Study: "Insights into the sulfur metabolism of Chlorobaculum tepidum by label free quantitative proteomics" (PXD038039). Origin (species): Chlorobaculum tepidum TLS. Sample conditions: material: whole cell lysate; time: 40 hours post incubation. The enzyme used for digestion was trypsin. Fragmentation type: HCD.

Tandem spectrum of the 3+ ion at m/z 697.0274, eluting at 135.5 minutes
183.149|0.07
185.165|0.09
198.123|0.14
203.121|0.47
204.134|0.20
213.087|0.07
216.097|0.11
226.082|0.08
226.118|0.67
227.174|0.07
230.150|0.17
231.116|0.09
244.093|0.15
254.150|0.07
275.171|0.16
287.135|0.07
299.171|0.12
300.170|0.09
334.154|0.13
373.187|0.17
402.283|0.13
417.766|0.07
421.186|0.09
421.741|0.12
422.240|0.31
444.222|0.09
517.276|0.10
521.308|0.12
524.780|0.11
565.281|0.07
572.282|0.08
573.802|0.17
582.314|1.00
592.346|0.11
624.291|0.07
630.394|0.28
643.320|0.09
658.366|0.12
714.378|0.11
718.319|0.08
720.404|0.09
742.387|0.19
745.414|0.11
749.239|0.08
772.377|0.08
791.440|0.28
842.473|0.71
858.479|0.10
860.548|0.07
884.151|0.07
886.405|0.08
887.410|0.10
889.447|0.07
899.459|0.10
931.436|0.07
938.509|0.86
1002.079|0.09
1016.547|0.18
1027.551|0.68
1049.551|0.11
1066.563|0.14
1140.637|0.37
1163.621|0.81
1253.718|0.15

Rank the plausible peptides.
ATNESFWLIGQPDVEVRK
Confidence: 99%
Other possibilities: none close

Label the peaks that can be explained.
287.135 b3
299.171 internal IGQ
402.283 y3
421.186 internal SFW
421.741 y7^2
630.394 y5
720.404 y12^2
745.414 y6
842.473 y7
931.436 b8-H2O
1027.551 y9
1140.637 y10
1253.718 y11

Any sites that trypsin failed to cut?
Total missed: 1 (after R17).